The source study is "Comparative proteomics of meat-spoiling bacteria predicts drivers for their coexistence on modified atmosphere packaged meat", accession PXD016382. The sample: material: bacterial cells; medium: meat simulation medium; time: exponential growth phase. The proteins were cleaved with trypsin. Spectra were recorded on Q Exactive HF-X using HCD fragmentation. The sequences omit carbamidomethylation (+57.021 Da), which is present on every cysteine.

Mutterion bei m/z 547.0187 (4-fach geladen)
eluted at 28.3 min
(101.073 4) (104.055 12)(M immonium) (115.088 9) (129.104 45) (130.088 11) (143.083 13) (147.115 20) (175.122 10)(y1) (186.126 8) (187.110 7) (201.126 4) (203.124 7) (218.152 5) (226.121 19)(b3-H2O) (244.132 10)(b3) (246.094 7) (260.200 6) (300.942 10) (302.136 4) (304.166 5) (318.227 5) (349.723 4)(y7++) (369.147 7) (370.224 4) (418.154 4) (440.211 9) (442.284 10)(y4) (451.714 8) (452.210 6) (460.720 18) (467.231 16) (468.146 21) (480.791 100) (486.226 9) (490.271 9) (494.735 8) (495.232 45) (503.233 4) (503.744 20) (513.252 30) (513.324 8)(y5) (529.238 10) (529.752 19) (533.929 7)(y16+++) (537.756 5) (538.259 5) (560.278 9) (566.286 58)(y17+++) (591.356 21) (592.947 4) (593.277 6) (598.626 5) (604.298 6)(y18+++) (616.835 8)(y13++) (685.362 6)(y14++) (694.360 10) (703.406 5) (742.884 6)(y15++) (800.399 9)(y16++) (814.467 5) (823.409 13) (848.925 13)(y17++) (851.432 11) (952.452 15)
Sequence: GSVMNPN[+0.9840]DHPHGGGEGKAPIGR
Confidence: 95%
Monoisotopic mass: 2184.0130 Da
Backbone bonds with an ion: 11 of 21
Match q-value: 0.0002
Neutral mass: 2184.046 Da